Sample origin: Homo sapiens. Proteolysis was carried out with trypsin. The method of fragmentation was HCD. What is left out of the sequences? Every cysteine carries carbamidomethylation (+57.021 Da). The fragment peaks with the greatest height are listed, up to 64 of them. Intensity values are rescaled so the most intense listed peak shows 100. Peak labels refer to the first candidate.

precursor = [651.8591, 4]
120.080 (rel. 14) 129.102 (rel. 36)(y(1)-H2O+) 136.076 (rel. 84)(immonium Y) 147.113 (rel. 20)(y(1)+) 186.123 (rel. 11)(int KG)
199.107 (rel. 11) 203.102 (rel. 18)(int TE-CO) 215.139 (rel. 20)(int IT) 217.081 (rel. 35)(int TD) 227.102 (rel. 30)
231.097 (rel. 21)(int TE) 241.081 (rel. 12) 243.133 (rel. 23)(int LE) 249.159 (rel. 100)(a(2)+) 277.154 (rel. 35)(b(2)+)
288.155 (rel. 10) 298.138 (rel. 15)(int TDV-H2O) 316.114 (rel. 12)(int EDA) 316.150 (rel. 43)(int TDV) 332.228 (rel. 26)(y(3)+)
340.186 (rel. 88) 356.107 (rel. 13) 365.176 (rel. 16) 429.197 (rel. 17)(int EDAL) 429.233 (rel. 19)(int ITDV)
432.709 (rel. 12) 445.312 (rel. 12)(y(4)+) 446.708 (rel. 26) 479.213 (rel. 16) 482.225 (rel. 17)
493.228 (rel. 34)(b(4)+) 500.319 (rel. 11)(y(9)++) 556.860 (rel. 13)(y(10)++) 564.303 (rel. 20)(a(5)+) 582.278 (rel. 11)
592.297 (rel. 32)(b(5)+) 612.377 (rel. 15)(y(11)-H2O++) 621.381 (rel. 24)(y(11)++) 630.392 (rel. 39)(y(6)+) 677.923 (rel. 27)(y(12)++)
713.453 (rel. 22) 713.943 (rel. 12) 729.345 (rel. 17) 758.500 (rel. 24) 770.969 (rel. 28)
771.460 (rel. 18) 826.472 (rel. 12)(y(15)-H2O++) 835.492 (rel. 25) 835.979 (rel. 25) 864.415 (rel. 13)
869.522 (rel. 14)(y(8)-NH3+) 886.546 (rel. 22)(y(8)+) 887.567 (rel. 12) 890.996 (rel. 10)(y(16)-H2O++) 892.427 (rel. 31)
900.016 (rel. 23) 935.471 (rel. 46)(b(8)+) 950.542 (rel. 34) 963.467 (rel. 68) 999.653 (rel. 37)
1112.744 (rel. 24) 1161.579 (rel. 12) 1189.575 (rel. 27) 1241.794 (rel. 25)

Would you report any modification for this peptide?
Nope.

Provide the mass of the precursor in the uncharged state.
The m/z less the proton mass (1.00728), all multiplied by 4, is 2603.407 Da.

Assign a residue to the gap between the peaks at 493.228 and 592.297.
Spacing 99.069 -> valine (V), residue mass 99.068.

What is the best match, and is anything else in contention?
YITDVLTEEDALEILQKGQIGKK - 99%

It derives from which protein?
Mitochondrial enolase superfamily member 1 (ENOSF1, Q7L5Y1), residues 154 to 176.

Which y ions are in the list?
y1, y3, y4, y6, y8, y9, y10, y11 and y12.